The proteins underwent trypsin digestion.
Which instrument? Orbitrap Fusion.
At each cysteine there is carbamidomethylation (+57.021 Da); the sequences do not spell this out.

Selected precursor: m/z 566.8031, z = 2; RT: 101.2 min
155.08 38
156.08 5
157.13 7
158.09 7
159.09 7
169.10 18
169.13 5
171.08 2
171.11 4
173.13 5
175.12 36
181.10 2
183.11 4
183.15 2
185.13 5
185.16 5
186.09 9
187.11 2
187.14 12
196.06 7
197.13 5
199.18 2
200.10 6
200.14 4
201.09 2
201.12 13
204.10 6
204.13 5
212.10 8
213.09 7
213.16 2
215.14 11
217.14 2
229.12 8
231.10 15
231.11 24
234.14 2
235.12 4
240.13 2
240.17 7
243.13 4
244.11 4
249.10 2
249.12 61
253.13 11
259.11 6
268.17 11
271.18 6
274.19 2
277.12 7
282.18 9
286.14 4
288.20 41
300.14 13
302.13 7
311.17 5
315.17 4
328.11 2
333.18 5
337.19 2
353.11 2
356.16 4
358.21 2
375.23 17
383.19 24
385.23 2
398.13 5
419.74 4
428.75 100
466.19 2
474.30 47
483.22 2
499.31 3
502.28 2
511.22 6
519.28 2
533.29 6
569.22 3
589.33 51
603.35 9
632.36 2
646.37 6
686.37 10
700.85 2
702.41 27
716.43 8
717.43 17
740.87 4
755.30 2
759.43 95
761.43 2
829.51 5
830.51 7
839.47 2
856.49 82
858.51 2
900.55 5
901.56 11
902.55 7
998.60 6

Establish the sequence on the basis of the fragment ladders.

Precursor at m/z 566.8031 and 2+, hence neutral mass 1131.592 Da.

y ladder from the C-terminus, baseline water + proton = 19.018:
y1 175.12: +156.10 = R
y2 288.20: +113.08 = L/I
y3 375.23: +87.03 = S
y4 474.30: +99.07 = V
y5 589.33: +115.03 = D
y6 702.41: +113.08 = L/I
y7 759.43: +57.02 = G
y8 856.49: +97.06 = P
Taking the last y ion from MH+ leaves 276.11 = a gap that fits E + F (order open)

From these steps alone: {276.11}PGLDVSLR. Any L could be I.

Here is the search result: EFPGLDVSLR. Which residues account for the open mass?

276.11 = EF (calculated 276.111)
Total: 1131.592 Da calculated, 1131.592 Da from the precursor.

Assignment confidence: almost certain
Fragment ions: y1 175.12 | y2 288.20 | y3 375.23 | y4 474.30 | y5 589.33 | y6 702.41 | y7 759.43 | y8 856.49 | y8++ 428.75 | y9++ 502.28 | b2 277.12 | y1-NH3 158.09 | y2-NH3 271.18 | y3-NH3 358.21 | y8-NH3 839.47 | y8-H2O++ 419.74 | b2-H2O 259.11 | b3-H2O 356.16 | a2 249.12 | internal PG 155.08 | internal VS-H2O 169.10 | internal GL 171.11 | internal SL-CO 173.13 | internal SL-H2O 183.11 | internal VS 187.11 | internal SL 201.12 | internal LD 229.12 | internal PGL 268.17 | internal GLD 286.14 | internal DVS 302.13 | internal PGLD 383.19